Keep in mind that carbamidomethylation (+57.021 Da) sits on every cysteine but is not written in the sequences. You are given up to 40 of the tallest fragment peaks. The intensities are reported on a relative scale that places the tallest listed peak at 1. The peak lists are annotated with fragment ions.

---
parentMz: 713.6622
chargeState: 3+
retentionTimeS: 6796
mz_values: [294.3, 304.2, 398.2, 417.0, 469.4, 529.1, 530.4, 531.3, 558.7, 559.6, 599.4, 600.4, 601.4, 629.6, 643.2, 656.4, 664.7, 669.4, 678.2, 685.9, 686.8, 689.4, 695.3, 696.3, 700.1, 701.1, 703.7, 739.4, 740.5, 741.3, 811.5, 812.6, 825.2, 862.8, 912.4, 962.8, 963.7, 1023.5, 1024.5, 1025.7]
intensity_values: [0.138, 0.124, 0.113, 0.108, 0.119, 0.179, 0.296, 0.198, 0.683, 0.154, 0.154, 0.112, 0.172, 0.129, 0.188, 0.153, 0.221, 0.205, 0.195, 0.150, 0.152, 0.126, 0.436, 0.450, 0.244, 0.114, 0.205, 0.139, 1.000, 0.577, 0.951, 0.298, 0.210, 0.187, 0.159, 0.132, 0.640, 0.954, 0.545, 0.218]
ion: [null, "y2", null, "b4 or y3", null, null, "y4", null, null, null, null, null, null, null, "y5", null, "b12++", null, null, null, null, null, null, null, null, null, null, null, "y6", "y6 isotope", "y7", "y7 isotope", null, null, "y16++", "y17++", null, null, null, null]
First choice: DVTTGDTLCDPDAPIILER + a calcium ion in place of two protons (+37.947 Da) (site open), 90%
Measured neutral mass: 2137.965 Da

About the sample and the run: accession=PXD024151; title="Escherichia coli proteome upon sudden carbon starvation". In terms of species, the sample is from Escherichia coli. Sample details: material: cells. Digestion: trypsin. Acquisition details: instrument LTQ Orbitrap Elite, fragmentation CID. MS2 resolution: low (0.5 m/z tolerance).